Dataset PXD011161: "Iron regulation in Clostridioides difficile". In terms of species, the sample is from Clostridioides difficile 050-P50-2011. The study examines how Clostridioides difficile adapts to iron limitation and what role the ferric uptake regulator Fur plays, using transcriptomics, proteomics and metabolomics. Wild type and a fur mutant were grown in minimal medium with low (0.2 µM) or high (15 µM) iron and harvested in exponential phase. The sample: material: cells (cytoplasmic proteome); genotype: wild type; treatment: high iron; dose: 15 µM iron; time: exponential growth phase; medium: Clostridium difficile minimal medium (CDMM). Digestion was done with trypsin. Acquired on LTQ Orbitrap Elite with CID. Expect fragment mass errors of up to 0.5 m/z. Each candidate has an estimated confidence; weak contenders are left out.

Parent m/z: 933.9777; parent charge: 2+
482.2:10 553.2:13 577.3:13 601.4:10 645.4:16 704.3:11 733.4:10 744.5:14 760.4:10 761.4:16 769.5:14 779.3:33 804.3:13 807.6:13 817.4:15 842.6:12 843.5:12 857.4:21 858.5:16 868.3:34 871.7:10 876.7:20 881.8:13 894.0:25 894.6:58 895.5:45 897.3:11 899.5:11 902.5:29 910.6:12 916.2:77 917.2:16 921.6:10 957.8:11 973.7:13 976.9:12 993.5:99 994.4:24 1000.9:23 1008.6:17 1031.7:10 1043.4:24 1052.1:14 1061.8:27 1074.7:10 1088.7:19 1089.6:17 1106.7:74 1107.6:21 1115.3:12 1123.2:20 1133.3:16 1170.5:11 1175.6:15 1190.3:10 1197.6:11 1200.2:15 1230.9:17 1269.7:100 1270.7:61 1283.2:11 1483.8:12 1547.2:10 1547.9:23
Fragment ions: y8+ = 779.3 | y9+ +D = 894.6 | y10+ +V = 993.5 | y11+ +I = 1106.7 | y12+ +Y = 1269.7 | b7+ = 761.4 | b9+ +IV = 973.7 | b10+ +D = 1088.7 | b11+ +S = 1175.6 | b5-NH3+ = 482.2 | b7-NH3+ = 744.5 | b8-NH3+ = 857.4 | y10+ M+1 = 994.4 | y11+ M+1 = 1107.6 | y12+ M+1 = 1270.7
Ranking:
1. LGVDNVYIVDSGNSISSK | very likely
Modified residues: none
Chemical formula: C80H131N21O30
Calculated monoisotopic mass: 1865.9371 Da
Error: +2.0 ppm
Explained intensity: 41%
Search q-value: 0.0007
Residues whose order the peaks leave open: L1-V6, G12-K18